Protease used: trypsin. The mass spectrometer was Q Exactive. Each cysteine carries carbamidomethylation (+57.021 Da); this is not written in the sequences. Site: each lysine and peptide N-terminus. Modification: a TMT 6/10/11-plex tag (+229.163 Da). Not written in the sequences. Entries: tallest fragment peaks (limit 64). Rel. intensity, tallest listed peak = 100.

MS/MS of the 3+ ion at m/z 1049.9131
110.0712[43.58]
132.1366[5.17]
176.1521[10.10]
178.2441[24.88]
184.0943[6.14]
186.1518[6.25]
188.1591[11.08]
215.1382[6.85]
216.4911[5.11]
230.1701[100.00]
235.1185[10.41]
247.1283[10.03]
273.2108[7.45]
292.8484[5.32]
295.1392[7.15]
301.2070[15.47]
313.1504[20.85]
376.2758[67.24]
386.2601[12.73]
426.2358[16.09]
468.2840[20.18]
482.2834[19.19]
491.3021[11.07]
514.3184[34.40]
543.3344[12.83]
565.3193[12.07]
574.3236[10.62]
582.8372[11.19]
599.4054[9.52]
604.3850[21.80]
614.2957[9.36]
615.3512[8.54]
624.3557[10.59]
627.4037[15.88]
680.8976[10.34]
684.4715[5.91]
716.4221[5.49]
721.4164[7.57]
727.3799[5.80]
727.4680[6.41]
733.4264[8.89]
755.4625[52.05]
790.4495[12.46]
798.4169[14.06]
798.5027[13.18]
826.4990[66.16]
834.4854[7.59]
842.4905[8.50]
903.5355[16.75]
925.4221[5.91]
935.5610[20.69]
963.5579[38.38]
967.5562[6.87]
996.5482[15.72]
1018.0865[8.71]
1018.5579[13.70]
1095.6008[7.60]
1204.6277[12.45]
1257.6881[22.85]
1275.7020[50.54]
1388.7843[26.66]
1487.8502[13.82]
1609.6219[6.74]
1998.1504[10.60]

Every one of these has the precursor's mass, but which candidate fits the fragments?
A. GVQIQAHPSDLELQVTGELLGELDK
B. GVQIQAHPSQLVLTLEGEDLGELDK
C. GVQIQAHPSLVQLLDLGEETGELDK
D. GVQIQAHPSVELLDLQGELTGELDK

B, sequence GVQIQAHPSQLVLTLEGEDLGELDK.

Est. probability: 0.99
Identified fragments:
m/z 376.2758: y1
m/z 491.3021: y2
m/z 604.3850: y3
m/z 733.4264: y4
m/z 790.4495: y5
m/z 903.5355: y6
m/z 1018.5579: y7
m/z 1204.6277: y9
m/z 386.2601: b2
m/z 514.3184: b3
m/z 627.4037: b4
m/z 755.4625: b5
m/z 826.4990: b6
m/z 963.5579: b7
m/z 482.2834: b7++
m/z 574.3236: b9++
m/z 1275.7020: b10
m/z 1388.7843: b11
m/z 1487.8502: b12
m/z 565.3193: b9-H2O++
m/z 1257.6881: b10-H2O
m/z 842.4905: b14-H2O++
m/z 599.4054: a4
m/z 727.4680: a5
m/z 798.5027: a6
m/z 935.5610: a7
m/z 215.1382: internal-LT
m/z 235.1185: internal-HP
m/z 295.1392: internal-PSQ-H2O
m/z 313.1504: internal-PSQ
m/z 426.2358: internal-PSQL
m/z 110.0712: Imm-H
m/z 230.1701: cleaved tag